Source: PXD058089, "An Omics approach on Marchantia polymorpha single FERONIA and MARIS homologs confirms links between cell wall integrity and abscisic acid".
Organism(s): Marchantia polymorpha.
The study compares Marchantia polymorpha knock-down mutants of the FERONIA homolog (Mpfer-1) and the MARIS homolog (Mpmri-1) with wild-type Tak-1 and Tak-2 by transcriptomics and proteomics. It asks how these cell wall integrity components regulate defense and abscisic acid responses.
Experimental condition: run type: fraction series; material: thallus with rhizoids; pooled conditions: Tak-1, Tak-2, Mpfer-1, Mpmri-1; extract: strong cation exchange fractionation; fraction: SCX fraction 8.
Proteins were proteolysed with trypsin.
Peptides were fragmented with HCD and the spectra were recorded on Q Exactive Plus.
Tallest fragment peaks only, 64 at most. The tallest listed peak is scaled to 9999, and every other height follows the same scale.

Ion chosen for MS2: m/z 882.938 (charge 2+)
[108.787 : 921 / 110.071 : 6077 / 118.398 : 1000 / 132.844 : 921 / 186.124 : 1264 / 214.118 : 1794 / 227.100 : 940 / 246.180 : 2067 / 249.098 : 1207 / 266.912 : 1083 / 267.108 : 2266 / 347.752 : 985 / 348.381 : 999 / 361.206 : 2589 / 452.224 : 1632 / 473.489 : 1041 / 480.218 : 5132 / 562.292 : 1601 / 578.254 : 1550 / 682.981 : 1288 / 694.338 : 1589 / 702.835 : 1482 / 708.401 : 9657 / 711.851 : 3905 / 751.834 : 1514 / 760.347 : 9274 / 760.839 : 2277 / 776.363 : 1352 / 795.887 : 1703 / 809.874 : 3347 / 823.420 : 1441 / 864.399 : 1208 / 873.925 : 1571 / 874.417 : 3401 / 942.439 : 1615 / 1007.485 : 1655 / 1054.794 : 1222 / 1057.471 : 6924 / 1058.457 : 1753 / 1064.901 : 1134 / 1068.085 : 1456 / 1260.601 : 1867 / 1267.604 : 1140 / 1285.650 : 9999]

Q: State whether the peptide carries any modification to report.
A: Modifications to report: none.

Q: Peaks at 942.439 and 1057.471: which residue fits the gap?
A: Gap of 115.032 observed, consistent with residue mass 115.027 for aspartate (D).

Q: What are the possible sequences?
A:
* NVEHPIHDDPLHDVK, 99%

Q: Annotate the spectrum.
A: 246.180: y2; 361.206: y3; 708.401: y6; 823.420: y7; 1285.650: y11; 711.851: y12^2; 214.118: b2; 480.218: b4; 942.439: b8; 1057.471: b9; 1267.604: b11; 702.835: b12^2; 760.347: b13^2; 809.874: b14^2; 751.834: b13-NH3^2; 186.124: a2; 452.224: a4; 873.925: precursor-H2O^2; 874.417: precursor-NH3^2; 249.098: internal EH-H2O; 267.108: internal EH; 562.292: internal PLHDV; 578.254: internal PIHDD; 110.071: imm. H

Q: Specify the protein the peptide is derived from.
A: Uncharacterized protein (AXG93_3903s1030, A0A176VSN3), residues 12 to 26.